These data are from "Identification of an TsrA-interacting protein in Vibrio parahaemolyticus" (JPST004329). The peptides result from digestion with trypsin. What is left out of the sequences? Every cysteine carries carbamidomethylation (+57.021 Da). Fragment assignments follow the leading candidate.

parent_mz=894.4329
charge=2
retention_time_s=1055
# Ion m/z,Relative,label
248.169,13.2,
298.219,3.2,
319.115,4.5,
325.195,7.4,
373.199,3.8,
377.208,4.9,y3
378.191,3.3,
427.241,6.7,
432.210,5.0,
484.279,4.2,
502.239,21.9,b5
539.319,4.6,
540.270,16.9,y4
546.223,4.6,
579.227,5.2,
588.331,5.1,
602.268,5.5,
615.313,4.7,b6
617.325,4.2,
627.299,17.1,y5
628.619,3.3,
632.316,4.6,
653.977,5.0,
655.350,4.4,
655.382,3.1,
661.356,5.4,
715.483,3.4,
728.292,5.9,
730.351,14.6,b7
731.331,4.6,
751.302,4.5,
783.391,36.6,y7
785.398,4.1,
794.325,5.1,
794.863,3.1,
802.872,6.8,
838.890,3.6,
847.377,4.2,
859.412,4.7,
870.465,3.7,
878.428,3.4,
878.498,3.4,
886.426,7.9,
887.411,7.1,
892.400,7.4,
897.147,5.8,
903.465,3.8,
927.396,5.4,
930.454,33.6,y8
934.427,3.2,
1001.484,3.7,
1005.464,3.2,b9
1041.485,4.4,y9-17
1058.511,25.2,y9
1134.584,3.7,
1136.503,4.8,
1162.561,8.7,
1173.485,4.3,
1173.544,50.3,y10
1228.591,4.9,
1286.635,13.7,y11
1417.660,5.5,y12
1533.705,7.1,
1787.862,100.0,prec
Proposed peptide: LAADMLDQFGVSYETK 0.99
Elemental formula: C79H122N18O27S
Theoretical neutral mass: 1786.8448 Da
Share of listed intensity explained: 59%
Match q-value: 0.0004
Neutral mass: 1786.851 Da
Stretches of unproven order: L1-D4, G10-V11, E14-K16